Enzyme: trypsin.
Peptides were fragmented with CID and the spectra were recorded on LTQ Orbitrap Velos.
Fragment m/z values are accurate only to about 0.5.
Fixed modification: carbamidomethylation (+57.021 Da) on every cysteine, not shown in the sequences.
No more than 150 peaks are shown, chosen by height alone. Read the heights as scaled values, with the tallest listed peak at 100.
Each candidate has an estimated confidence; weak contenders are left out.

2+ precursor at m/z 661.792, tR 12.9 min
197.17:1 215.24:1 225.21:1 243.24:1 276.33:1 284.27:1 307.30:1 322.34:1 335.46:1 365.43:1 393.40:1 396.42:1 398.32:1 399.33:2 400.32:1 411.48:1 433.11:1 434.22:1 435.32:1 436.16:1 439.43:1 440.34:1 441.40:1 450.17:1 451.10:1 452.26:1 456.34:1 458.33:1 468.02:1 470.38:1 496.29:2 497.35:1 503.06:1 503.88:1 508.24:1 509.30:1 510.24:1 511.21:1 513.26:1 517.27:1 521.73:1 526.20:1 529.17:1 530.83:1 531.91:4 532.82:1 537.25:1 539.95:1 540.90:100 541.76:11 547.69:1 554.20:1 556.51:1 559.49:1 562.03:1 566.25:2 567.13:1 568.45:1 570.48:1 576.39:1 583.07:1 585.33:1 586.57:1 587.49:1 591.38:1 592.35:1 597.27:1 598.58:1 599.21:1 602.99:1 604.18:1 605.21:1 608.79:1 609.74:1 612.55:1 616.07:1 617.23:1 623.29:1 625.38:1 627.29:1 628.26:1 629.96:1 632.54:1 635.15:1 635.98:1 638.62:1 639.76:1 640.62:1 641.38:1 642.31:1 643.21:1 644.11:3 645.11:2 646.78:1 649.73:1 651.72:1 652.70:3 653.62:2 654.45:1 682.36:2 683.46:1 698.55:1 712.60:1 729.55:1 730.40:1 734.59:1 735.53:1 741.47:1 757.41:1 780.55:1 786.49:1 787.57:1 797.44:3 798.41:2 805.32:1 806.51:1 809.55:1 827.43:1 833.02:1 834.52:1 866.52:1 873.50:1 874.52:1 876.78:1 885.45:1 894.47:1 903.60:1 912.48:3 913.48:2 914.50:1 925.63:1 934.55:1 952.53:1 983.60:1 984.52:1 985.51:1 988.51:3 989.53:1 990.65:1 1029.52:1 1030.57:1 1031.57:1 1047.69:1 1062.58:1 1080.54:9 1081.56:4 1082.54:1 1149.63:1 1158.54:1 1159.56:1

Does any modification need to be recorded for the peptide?
None to report.

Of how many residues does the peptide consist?
Its length is 12 residues.

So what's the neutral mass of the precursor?
1321.569 Da, i.e. (m/z − 1.00728) × 2.

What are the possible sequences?
1) ELPADDGEGYEK (99%)

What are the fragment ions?
540.90 (y10^2), 1080.54 (y10), 531.91 (y10-18^2), 1081.56 (y10 M+1), 797.44 (y7), 652.70 (precursor-18^2), 912.48 (y8), 682.36 (y6), 913.48 (y8 M+1), 798.41 (y7 M+1), 683.46 (y6 M+1)

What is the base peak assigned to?
The annotation at m/z 540.90 is y10^2, which stands for the last 10 residues (PADDGEGYEK), charge 2+.